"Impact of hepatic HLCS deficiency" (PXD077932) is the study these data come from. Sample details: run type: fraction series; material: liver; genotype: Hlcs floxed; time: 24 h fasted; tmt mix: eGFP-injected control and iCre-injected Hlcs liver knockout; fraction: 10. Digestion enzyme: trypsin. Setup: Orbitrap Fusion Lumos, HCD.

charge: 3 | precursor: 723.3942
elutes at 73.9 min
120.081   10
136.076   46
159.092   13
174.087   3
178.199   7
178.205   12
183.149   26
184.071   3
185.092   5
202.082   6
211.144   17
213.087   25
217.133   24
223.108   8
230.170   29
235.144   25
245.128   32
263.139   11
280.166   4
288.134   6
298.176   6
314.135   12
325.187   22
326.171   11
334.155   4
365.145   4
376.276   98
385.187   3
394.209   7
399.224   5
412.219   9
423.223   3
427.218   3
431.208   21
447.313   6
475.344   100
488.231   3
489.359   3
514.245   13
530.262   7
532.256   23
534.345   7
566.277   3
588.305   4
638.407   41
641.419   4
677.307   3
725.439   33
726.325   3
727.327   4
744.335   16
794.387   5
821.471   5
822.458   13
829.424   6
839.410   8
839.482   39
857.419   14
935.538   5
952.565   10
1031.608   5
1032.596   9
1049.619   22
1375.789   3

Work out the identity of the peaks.
120.081 (F immonium) | 136.076 (Y immonium) | 159.092 (W immonium) | 174.087 (internal NS-CO) | 183.149 (internal IP-CO) | 184.071 (internal NS-H2O) | 185.092 (internal PD-CO) | 202.082 (internal NS) | 211.144 (internal IP) | 213.087 (internal PD) | 230.170 (cleaved tag) | 235.144 (a2) | 245.128 (b2-H2O) | 263.139 (b2) | 288.134 (internal WT) | 314.135 (internal TPD) | 325.187 (internal PLN) | 326.171 (internal PDI) | 334.155 (internal FW) | 365.145 (internal NSY) | 376.276 (y1) | 385.187 (internal WTP) | 412.219 (internal PLNS) | 423.223 (internal PDIP) | 427.218 (internal TPDI) | 431.208 (internal PFW) | 475.344 (y2) | 532.256 (internal PFWT) | 638.407 (y3) | 725.439 (y4) | 744.335 (internal PFWTPD) | 794.387 (b6) | 821.471 (y5-H2O) | 822.458 (y5-NH3) | 839.482 (y5) | 935.538 (y6-NH3) | 952.565 (y6) | 1031.608 (y7-H2O) | 1032.596 (y7-NH3) | 1049.619 (y7)

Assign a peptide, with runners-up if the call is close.
VYPFWTPDIPLNSYVK[+229.1629], 0.99